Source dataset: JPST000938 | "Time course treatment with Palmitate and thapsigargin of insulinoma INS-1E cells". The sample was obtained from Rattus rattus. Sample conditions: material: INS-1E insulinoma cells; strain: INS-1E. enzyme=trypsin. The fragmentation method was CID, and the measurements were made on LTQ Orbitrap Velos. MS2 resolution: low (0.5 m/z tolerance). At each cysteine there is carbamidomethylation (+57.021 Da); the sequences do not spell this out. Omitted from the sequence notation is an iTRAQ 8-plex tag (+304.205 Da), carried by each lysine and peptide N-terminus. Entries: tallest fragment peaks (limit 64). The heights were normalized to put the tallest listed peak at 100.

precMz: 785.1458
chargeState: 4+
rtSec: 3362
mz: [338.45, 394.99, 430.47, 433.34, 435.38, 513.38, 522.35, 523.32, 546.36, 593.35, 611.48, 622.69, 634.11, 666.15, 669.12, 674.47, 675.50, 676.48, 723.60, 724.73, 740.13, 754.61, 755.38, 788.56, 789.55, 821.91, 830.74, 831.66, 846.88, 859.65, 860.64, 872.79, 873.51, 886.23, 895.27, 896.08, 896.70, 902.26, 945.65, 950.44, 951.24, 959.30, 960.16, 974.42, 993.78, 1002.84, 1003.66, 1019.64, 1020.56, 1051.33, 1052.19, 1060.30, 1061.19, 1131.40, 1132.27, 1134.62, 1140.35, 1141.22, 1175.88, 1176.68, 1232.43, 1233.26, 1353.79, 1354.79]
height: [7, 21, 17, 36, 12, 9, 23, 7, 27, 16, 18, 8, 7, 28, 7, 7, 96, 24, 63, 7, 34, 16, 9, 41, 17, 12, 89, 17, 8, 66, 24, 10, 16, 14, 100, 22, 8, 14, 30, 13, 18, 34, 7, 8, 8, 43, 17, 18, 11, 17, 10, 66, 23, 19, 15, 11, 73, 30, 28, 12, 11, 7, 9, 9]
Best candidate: QIELACDSQEDVDSW[Dioxidation]KASFLR - very likely
Chemical formula: C121[13C]14H213N35[15N]2O46S
Error: -1.8 ppm
Bond coverage: 17 of 20
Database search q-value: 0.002
Measured neutral mass: 3136.554 Da
Residues whose order the peaks leave open: D11-V12, F19-R21
Fragment ions:
895.27: y_12^2+
675.50: b_3
830.74: y_11^2+
1140.35: y_16^2+
859.65: b_5
1060.30: y_15^2+
723.60: y_9^2+
1002.84: y_14^2+
788.56: b_4
433.34: b_1
740.13: b_10^2+
959.30: y_13^2+
666.15: y_8^2+
1175.88: y_17^2+
546.36: b_2
860.64: b_5 isotope
676.48: b_3 isotope
522.35: y_4
394.99: b_4^2+
1019.64: b_6
611.48: b_8^2+
430.47: b_5^2+
789.55: b_4 isotope
593.35: y_5
435.38: y_3
1134.62: b_7
1020.56: b_6 isotope
1232.43: y_18^2+
513.38: y_6^2+
846.88: b_12^2+
622.69: y_7^2+
993.78: y_14-H2O^2+
669.12: y_14^3+
338.45: b_3^2+
523.32: y_4 isotope